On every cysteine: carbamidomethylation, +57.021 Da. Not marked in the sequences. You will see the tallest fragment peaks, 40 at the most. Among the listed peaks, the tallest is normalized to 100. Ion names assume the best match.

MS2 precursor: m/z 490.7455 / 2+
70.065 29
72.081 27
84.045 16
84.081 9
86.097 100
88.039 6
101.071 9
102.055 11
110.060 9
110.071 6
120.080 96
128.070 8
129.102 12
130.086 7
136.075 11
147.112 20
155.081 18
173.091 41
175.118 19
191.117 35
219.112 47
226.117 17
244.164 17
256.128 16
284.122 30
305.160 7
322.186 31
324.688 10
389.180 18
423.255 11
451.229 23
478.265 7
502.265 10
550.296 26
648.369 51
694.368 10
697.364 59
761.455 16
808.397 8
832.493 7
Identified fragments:
175.118  y1 +R
322.186  y2 +F
451.229  y3 +E
550.296  y4 +V
697.364  y5 +F
284.122  b2 +(+26)-EQ
305.160  y2-NH3
808.397  y6-NH3
128.070  a1
256.128  a2
72.081  Imm-V
84.045  Imm-E-H2O
101.071  Imm-Q
102.055  Imm-E
120.080  Imm-F
Candidate: (+26)-EQFVEFR
Estimated probability: 0.90
Modified residues: an acetaldehyde adduct on the N-terminus | Monoisotopic mass: 979.4763 Da | Mass error: +0.1 ppm | Bond coverage: 5 of 6 | Species: Canis lupus | Observed mass: 979.476 Da

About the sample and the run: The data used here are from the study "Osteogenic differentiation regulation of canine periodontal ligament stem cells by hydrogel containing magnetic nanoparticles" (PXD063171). Sample species: Canis lupus lupus. Peptides were generated by digestion with trypsin. MS/MS acquired on Q Exactive.